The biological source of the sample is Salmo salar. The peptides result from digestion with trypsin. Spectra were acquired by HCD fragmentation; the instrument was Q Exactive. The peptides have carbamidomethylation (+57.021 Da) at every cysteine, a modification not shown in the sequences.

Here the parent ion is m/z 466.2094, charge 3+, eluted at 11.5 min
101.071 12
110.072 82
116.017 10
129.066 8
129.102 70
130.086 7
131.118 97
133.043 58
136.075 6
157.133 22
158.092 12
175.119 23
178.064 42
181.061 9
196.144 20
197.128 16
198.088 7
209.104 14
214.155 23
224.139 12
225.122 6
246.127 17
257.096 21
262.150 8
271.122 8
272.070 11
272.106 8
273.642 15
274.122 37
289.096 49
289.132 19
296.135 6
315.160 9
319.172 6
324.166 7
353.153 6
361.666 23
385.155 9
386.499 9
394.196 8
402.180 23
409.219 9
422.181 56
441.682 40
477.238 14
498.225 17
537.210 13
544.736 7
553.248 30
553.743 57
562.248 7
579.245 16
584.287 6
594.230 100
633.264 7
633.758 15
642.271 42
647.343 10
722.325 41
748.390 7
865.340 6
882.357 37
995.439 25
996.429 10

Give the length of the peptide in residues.
Residue count: 11.

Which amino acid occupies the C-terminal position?
Arginine, written R.

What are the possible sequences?
* LCQLCKGDCSR	very strong

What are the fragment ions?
{"594.230": "y5", "133.043": "imm C(cam)", "553.743": "y9-NH3++", "422.181": "y3", "289.096": "int CQ", "642.271": "y10++", "722.325": "y6", "441.682": "y7++", "882.357": "y7", "274.122": "b2", "553.248": "y9-H2O++", "995.439": "y8", "402.180": "b3", "175.119": "y1", "361.666": "y6++", "289.132": "int CK", "498.225": "y8++", "246.127": "a2", "633.758": "y10-NH3++", "537.210": "y4", "101.071": "imm Q", "158.092": "y1-NH3", "385.155": "b3-NH3", "262.150": "y2", "562.248": "y9++", "633.264": "y10-H2O++", "353.153": "y6-NH3++"}

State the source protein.
Serotransferrin-1 (tf1, P80426), residues 182 to 192 (other genes whose proteins hold it: 4).

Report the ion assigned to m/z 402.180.
m/z 402.180 represents b3, namely the first 3 residues (LCQ), charge 1+.

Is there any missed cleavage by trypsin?
Yes: after K6 (1 in all).